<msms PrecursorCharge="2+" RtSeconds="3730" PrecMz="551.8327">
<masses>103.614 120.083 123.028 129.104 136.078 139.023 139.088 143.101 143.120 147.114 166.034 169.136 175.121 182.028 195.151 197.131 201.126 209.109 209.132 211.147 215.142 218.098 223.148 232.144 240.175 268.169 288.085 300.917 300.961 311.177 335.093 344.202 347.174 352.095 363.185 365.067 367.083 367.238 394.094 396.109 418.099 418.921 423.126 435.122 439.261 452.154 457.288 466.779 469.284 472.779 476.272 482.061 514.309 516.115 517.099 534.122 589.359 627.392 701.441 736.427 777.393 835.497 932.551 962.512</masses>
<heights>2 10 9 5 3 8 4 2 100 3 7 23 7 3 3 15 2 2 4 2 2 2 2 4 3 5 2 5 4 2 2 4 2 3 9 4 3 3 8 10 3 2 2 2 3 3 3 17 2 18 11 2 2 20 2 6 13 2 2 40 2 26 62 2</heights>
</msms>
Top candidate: [Carbamidomethyl]-LPVFLLGMR, 90%
Modified residues: carbamidomethylation on the N-terminus; Formula: C52H87N13O11S; Error: +12.7 ppm; Cleavages seen: 7 of 8; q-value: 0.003; Order not shown by the fragments: G7-M8
Marked peaks: 120.083 [immonium F], 143.120 [a1], 169.136 [internal PV-CO], 175.121 [y1], 197.131 [internal PV], 240.175 [a2], 268.169 [b2], 344.202 [internal PVF], 363.185 [y3], 367.238 [b3], 457.288 [internal PVFL], 466.779 [y8²⁺], 476.272 [y4], 514.309 [b4], 589.359 [y5], 627.392 [b5], 736.427 [y6], 835.497 [y7], 932.551 [y8]

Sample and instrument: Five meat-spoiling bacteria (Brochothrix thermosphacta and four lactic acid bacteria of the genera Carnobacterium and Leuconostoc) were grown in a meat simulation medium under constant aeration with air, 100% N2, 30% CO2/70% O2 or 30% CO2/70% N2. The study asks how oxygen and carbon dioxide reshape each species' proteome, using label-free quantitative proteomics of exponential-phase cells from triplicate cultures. The sample: material: bacterial cells; medium: meat simulation medium; time: exponential growth phase. Digestion protease: trypsin. Fragmentation: HCD; instrument: Q Exactive HF-X.